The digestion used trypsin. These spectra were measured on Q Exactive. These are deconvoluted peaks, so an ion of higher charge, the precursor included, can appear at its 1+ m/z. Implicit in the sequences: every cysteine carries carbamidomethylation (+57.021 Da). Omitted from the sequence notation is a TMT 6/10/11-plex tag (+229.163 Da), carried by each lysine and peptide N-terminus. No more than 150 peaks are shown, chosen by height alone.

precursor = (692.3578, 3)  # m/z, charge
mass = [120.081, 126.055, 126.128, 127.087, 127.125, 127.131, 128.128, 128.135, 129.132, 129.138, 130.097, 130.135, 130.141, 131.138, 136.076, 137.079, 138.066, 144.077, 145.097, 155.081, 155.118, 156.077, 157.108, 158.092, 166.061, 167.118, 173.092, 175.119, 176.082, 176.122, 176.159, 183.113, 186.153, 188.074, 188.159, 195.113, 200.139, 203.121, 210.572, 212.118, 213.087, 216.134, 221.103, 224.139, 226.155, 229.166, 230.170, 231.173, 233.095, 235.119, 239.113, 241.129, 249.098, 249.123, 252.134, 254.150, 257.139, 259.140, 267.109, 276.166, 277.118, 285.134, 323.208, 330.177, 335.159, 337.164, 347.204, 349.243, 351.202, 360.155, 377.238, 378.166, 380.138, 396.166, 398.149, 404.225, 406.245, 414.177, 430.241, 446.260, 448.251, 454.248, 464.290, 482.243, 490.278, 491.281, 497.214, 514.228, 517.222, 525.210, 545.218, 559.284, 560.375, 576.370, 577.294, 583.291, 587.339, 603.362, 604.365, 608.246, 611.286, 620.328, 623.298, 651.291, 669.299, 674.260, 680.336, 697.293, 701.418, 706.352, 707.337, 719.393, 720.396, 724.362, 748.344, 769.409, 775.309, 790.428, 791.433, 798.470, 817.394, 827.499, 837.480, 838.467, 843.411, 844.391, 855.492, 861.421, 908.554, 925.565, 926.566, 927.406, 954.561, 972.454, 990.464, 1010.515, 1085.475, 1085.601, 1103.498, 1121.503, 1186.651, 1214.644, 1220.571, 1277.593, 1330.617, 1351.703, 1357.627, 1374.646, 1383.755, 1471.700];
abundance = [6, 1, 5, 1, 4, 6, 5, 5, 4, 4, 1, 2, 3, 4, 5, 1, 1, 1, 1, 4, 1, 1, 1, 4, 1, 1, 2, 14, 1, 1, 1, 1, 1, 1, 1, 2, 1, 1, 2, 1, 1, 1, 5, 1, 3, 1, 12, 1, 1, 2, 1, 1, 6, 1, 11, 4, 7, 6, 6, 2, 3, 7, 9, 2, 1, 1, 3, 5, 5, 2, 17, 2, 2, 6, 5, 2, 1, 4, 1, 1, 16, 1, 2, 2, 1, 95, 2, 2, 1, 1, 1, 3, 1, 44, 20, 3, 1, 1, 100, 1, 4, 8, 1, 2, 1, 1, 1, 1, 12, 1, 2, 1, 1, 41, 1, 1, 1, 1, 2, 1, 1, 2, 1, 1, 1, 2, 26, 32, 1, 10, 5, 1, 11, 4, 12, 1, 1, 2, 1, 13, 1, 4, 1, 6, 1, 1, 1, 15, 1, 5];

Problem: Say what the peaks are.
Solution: 120.081 (imm(F)); 126.128 (tag reporter); 127.087 (int. PG-CO); 127.125 (tag reporter); 127.131 (tag reporter); 128.128 (tag reporter); 128.135 (tag reporter); 129.132 (tag reporter); 129.138 (tag reporter); 130.135 (tag reporter); 130.141 (tag reporter); 131.138 (tag reporter); 145.097 (int. TA-CO); 155.081 (int. PG); 157.108 (y1-H2O); 158.092 (y1-NH3); 167.118 (int. PP-CO); 173.092 (int. TA); 175.119 (y1); 176.122 (y1 M+1); 195.113 (int. PP); 230.170 (tag ion); 231.173 (tag ion M+1); 239.113 (int. EH-CO); 249.098 (int. EH-H2O); 249.123 (int. FE-CO); 252.134 (int. PPG); 254.150 (int. PGV); 257.139 (int. HF-CO); 259.140 (y2-NH3); 267.109 (int. EH); 276.166 (y2); 277.118 (int. FE); 285.134 (int. HF); 330.177 (y3-NH3); 347.204 (y3); 349.243 (a1); 351.202 (int. PPGV); 360.155 (int. FET-H2O); 377.238 (b1); 378.166 (int. FET); 380.138 (int. MEH-H2O); 396.166 (int. EHF-H2O); 398.149 (int. MEH); 414.177 (int. EHF); 430.241 (y4-H2O); 448.251 (y4); 482.243 (int. PPGVM); 491.281 (b2); 497.214 (int. VMEH); 545.218 (int. MEHF); 559.284 (y5-H2O); 576.370 (a3); 577.294 (y5); 587.339 (b3-NH3); 604.365 (b3); 611.286 (int. PPGVME); 651.291 (int. PGVMEH); 701.418 (b4); 706.352 (y6-H2O); 707.337 (y6-NH3); 724.362 (y6); 798.470 (b5); 827.499 (a6); 837.480 (b6-H2O); 838.467 (b6-NH3); 843.411 (y7-H2O); 844.391 (y7-NH3); 855.492 (b6); 861.421 (y7); 926.566 (a7); 954.561 (b7); 972.454 (y8-H2O); 990.464 (y8); 1085.601 (b8); 1103.498 (y9-H2O); 1121.503 (y9); 1186.651 (a9); 1214.644 (b9); 1220.571 (y10); 1277.593 (y11); 1351.703 (b10); 1357.627 (y12-NH3); 1374.646 (y12); 1471.700 (y13)

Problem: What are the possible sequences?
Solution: FNLPPGVMEHFETATR
Probability: 99%